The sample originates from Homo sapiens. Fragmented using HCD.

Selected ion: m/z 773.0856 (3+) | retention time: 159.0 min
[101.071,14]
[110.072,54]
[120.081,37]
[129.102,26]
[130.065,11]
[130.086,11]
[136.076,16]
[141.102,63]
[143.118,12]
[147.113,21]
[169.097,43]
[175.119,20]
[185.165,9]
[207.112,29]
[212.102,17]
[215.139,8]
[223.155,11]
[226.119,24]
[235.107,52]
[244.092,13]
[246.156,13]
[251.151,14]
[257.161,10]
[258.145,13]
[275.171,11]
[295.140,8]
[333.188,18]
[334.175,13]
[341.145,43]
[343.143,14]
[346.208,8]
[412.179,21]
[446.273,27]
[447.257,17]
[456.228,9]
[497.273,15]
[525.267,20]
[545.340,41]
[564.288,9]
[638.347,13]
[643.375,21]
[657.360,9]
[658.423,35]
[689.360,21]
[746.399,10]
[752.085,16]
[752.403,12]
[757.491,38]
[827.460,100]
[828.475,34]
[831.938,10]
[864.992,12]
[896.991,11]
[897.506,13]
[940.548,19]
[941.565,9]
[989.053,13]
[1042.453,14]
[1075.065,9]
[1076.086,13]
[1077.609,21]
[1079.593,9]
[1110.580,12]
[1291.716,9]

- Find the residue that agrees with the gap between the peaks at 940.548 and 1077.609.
  A residue mass of 137.059, that of histidine (H), matches the observed gap of 137.061.

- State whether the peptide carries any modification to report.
  Yes, the peptide bears oxidation on M9.

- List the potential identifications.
  1. PAGDALLQM(+15.99)ITIHLPSPVTAQK, probability 90%

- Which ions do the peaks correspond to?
  101.071 Q immonium
110.072 H immonium
129.102 y1-H2O
130.086 y1-NH3
141.102 a2
147.113 y1
169.097 b2
215.139 int(IT)
223.155 int(IH-CO)
226.119 b3
244.092 int(AGD)
251.151 int(IH)
257.161 y2-H2O
258.145 y2-NH3
275.171 y2
341.145 b4
346.208 y3
412.179 b5
447.257 y4
497.273 a6
525.267 b6
638.347 b7
643.375 y6
689.360 b13(2+)
827.460 y8
831.938 y15-NH3(2+)
896.991 y16(2+)
940.548 y9
989.053 y18(2+)
1077.609 y10
1291.716 y12

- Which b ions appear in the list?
  b2, b3, b4, b5, b6, b7 and b13.

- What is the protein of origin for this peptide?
  Elongation factor 2 (EEF2, P13639), residues 345 to 366.

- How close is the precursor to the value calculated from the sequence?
  Theoretical m/z 773.0910; mass error -7.0 ppm.

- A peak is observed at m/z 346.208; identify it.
  Ion y3 is the peak at m/z 346.208: the last 3 residues (AQK), charge 1+.